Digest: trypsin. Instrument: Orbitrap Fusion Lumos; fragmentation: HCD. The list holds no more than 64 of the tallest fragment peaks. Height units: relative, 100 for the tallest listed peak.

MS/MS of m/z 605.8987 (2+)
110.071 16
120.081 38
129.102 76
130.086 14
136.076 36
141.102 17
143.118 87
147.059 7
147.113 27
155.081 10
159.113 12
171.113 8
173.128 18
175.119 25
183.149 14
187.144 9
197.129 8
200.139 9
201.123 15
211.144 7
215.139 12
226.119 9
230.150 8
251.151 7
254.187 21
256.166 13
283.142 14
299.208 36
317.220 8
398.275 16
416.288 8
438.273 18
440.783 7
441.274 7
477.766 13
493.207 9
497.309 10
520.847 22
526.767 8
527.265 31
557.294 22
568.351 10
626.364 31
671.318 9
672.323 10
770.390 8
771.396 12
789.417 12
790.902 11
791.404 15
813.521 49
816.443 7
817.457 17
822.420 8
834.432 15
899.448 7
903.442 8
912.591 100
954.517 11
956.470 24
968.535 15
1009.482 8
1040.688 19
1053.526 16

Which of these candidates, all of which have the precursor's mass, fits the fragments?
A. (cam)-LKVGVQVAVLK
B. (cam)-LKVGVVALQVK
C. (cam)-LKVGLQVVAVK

Option C. The counts of b and y ions that match are 8 for A, 8 for B and 10 for C.

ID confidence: very likely, 85%
Annotated peaks:
- 129.102: y1-H2O
- 130.086: y1-NH3
- 143.118: a1
- 147.113: y1
- 171.113: b1
- 299.208: b2
- 317.220: y3
- 398.275: b3
- 416.288: y4
- 438.273: b4-NH3
- 520.847: y10++
- 813.521: y8
- 912.591: y9
- 1040.688: y10